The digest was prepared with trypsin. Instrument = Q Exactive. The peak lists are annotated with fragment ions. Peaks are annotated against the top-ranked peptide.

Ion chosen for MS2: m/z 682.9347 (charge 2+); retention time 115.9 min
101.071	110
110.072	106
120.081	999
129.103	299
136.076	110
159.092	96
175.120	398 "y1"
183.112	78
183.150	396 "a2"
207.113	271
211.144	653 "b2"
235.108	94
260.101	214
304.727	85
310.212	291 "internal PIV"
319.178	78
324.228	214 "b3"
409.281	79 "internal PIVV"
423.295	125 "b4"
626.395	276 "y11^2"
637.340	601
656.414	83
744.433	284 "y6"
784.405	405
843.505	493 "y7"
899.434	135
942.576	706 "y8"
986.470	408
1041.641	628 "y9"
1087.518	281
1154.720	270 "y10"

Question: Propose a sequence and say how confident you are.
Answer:
1. LPIVVVINKVDR 99%

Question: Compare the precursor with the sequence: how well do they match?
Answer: With a calculated m/z of 682.9348, the error comes to -0.2 ppm.

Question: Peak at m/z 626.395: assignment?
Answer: The annotation at m/z 626.395 is y11^2, which stands for the last 11 residues (PIVVVINKVDR), charge 2+.